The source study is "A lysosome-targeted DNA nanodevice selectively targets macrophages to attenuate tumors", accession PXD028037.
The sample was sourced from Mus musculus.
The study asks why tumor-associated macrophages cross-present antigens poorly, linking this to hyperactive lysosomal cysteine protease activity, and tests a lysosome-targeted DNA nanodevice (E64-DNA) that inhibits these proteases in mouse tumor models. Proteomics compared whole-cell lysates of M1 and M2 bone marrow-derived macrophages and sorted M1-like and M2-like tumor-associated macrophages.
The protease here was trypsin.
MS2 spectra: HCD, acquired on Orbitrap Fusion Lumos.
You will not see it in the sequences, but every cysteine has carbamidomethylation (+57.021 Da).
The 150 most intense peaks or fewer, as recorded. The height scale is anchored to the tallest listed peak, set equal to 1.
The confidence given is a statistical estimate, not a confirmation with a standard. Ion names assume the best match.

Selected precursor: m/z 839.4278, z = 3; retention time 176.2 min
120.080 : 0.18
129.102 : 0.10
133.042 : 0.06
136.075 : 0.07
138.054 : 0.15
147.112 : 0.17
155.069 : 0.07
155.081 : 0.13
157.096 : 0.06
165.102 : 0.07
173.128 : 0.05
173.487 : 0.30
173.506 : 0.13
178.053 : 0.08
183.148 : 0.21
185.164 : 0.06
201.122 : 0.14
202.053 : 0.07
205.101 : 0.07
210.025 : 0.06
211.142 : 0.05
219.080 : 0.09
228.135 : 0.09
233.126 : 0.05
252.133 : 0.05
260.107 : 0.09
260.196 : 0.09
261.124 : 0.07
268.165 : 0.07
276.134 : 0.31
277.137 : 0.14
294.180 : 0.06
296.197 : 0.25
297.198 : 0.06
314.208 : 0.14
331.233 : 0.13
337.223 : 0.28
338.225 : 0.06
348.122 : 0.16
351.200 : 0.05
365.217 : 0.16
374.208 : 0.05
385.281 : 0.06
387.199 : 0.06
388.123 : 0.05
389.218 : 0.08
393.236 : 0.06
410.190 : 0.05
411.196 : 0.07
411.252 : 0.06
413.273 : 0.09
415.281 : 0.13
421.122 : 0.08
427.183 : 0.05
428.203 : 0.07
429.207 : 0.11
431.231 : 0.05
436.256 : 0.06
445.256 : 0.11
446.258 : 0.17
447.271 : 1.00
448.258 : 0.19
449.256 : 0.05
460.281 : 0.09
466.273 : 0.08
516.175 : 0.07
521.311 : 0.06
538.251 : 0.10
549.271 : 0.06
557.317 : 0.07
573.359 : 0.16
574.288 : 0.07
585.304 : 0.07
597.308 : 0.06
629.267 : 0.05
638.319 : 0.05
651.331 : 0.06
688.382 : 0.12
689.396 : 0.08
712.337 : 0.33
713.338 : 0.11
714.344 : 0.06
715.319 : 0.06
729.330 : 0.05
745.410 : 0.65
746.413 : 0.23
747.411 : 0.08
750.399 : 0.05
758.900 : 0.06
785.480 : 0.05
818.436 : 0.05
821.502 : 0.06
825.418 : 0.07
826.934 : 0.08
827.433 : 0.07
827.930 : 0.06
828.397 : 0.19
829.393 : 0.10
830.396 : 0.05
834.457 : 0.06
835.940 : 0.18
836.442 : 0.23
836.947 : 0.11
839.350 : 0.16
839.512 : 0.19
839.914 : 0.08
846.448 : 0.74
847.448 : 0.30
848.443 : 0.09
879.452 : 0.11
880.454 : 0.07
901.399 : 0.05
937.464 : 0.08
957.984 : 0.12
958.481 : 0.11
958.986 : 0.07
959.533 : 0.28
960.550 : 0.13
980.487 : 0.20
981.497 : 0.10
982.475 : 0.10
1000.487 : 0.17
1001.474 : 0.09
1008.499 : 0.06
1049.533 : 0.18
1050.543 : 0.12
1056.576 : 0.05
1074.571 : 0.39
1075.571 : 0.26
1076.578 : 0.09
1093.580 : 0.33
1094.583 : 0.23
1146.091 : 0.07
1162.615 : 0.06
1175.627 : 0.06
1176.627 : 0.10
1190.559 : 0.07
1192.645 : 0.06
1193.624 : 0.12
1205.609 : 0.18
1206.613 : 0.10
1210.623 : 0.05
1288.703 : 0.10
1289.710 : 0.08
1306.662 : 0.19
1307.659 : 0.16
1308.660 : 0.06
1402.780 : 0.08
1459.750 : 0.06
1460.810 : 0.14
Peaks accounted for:
m/z 147.112: y1 +K
m/z 260.196: y2 +L
m/z 331.233: y3 +A
m/z 460.281: y4 +E
m/z 573.359: y5 +L
m/z 688.382: y6 +D
m/z 745.410: y7 +G
m/z 846.448: y8 +T
m/z 959.533: y9 +L
m/z 1074.571: y10 +D
m/z 1205.609: y11 +M
m/z 1306.662: y12 +T
m/z 758.900: y14++ +PI
m/z 835.940: y16++ +PG
m/z 201.122: b2 +LS
m/z 314.208: b3 +L
m/z 413.273: b4 +V
m/z 1000.487: b10
m/z 1210.623: b12 +PI
m/z 129.102: y1-H2O
m/z 1056.576: y10-H2O
m/z 750.399: y14-NH3++
m/z 826.934: y16-H2O++
m/z 296.197: b3-H2O
m/z 828.397: b8-H2O
m/z 982.475: b10-H2O
m/z 173.128: a2
m/z 385.281: a4
m/z 252.133: internal-PGP
m/z 268.165: internal-GPI
m/z 348.122: internal-TMD
m/z 365.217: internal-PGPI
m/z 597.308: internal-PGPITM
m/z 133.042: imm C(cam)
m/z 297.198: b3-H2O 13C
m/z 746.413: y7 13C
m/z 747.411: y7 13C2
m/z 827.433: y16-H2O++ 13C
m/z 827.930: y16-H2O++ 13C2
m/z 836.442: y16++ 13C
m/z 836.947: y16++ 13C2
m/z 847.448: y8 13C
m/z 1075.571: y10 13C
m/z 1076.578: y10 13C2
m/z 1206.613: y11 13C
m/z 1307.659: y12 13C
m/z 1308.660: y12 13C2
What it could be:
1. LSLVCDSAPGPITMDLTGDLEALK - very strong
Modifications: only the fixed ones
Elemental formula: C108H182N26O38S2
Calculated monoisotopic mass: 2515.2550 Da
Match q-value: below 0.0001
Organism: Mus musculus
Measured neutral mass: 2515.262 Da